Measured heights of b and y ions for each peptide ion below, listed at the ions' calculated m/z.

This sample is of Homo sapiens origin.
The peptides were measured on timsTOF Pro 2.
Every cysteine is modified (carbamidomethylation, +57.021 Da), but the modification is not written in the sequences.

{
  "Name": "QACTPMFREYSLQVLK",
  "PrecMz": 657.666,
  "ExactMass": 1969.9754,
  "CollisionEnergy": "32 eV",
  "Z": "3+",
  "mz": [260.197, 359.265, 360.134, 461.181, 487.324, 568.327, 600.408, 641.861, 687.440, 707.382, 742.837, 755.908, 806.432, 806.866, 850.503, 856.400, 886.447, 921.966, 979.546],
  "intensity": [35, 19, 47, 40, 25, 44, 14, 88, 39, 44, 25, 100, 37, 47, 19, 21, 85, 77, 39],
  "ann": ["y2", "y3", "b3", "b4", "y4", "y9++", "y5", "y10++", "y6", "y11++", "b12++", "y12++", "y13++", "b13++", "y7", "b14++", "y14++", "y15++", "y8"]
}

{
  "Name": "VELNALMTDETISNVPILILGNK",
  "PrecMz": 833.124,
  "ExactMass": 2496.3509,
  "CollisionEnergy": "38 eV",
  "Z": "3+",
  "mz": [261.156, 318.177, 342.202, 431.261, 434.287, 456.245, 483.821, 527.282, 544.345, 584.358, 640.366, 640.900, 657.429, 691.424, 770.513, 771.407, 863.983, 867.566, 872.455, 929.503, 966.635, 986.045, 987.482, 1080.678, 1116.524, 1167.710, 1217.572, 1280.794, 1330.656, 1381.841, 1417.688, 1531.731, 1625.911, 1630.799],
  "intensity": [17, 16, 8, 13, 35, 5, 4, 7, 7, 1, 23, 4, 15, 9, 10, 8, 8, 100, 8, 11, 10, 2, 10, 10, 10, 13, 10, 7, 11, 6, 9, 2, 8, 1],
  "ann": ["y2", "y3", "b3", "y4", "y8++", "b4", "y9++", "b5", "y5", "y11++", "b6", "y12++", "y6", "y13++", "y7", "b7", "y16++", "y8", "b8", "y17++", "y9", "y18++", "b9", "y10", "b10", "y11", "b11", "y12", "b12", "y13", "b13", "b14", "y15", "b15"]
}

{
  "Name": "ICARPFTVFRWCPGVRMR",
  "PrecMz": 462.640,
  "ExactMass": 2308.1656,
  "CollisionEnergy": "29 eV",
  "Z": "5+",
  "mz": [358.205, 373.194, 438.221, 531.260, 598.313, 609.311, 618.350, 715.403, 782.903, 856.437, 875.434, 1002.514],
  "intensity": [67, 100, 58, 44, 42, 52, 50, 20, 50, 57, 33, 33],
  "ann": ["y6++", "b6++", "y7++", "y8++", "b5", "y9++", "y5", "y6", "y12++", "y13++", "y7", "b16++"]
}